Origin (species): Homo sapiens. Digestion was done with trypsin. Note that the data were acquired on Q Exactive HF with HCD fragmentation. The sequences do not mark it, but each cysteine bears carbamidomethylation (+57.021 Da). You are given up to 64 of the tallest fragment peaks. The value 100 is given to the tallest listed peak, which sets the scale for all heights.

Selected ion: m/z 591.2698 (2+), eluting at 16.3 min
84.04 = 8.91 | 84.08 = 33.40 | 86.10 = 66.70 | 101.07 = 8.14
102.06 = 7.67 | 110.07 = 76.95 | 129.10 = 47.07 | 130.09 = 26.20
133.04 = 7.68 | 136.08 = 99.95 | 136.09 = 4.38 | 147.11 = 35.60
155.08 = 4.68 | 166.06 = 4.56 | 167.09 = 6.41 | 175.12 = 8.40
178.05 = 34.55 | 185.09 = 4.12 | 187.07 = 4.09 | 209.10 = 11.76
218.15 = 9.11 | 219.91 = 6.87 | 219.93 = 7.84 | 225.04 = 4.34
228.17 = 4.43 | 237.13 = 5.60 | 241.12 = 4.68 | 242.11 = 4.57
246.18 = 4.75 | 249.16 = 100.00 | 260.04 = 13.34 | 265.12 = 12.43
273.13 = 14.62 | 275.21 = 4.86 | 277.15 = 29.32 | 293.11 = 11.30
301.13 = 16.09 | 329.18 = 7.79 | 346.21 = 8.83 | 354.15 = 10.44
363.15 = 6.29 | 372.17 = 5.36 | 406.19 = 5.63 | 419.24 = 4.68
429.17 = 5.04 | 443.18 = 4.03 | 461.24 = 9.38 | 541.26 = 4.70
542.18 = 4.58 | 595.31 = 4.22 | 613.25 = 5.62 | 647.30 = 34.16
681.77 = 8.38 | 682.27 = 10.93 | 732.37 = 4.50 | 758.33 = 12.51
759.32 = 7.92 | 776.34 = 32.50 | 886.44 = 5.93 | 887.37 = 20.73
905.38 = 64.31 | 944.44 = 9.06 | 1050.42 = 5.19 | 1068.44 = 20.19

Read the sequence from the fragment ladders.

The precursor's neutral mass is 1180.525 Da, given m/z 591.2698 and charge 2+.

y series, read from the C-terminus, starting from water plus a proton (19.018):
y1 147.11: +128.09 = K
y2 218.15: +71.04 = A
y3 346.21: +128.06 = Q
y4 461.24: +115.03 = D
y 647.30: +186.06 = a gap (could be W, or A + D, or E + G, in either order)
y 776.34: +129.04 = E
y 905.38: +129.04 = E
y 1068.44: +163.06 = Y
Gap from the last y ion to MH+: 113.09 = L/I

b-ion series, N-terminus onward, starting at 1.007 (a proton):
b2 277.15: +276.14 = a gap (could be L/I + Y, in either order)
b3 406.19: +129.04 = E

Result: LYEE[186.06 Da]DQAK, incomplete where a mass is shown. Any L could be I.

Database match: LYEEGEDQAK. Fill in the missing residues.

Gap 186.06 -> GE (186.064)
Calculated mass 1180.525 Da; observed 1180.525 Da.

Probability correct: 0.99
Peak identities:
84.04  immonium E-H2O
84.08  immonium K-NH3
86.10  immonium L/I
101.07  immonium Q
102.06  immonium E
129.10  y1-H2O
130.09  y1-NH3
136.08  immonium Y
147.11  y1
187.07  internal EG
218.15  y2
249.16  a2
265.12  internal YE-CO
277.15  b2
293.11  internal YE
329.18  y3-NH3
346.21  y3
406.19  b3
461.24  y4
647.30  y6
758.33  y7-H2O
759.32  y7-NH3
776.34  y7
887.37  y8-H2O
905.38  y8
1068.44  y9